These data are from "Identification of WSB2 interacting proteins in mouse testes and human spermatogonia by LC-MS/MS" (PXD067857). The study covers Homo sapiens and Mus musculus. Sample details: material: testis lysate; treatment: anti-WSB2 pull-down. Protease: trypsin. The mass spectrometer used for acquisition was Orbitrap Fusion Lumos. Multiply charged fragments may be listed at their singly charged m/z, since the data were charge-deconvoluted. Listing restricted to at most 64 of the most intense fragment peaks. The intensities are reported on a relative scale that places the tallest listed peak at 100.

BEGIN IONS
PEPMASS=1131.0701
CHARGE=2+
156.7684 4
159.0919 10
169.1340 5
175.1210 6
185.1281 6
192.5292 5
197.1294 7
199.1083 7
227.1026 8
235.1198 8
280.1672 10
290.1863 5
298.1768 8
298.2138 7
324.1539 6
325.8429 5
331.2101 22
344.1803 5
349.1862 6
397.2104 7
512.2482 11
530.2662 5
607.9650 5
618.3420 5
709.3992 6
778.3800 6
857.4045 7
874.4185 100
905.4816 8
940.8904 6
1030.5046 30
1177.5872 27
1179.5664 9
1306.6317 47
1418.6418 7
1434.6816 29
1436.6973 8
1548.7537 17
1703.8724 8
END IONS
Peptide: LALTEWLQEFGVPHQYSSR, 0.99
Mods: none | Formula: C104H153N27O30 | Monoisotopic mass: 2260.1277 Da | Precursor mass error: -0.9 ppm | Cleavages seen: 10 of 18 | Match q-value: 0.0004
Ion assignments: 159.0919 Imm-W; 169.1340 internal-VP-CO; 175.1210 y(1); 185.1281 b(2); 197.1294 internal-VP; 235.1198 internal-PH; 298.2138 b(3); 344.1803 internal-LTE; 349.1862 y(3); 512.2482 y(4); 530.2662 internal-LTEW; 857.4045 y(7)-NH3; 874.4185 y(7); 1030.5046 y(9); 1177.5872 y(10); 1306.6317 y(11); 1434.6816 y(12)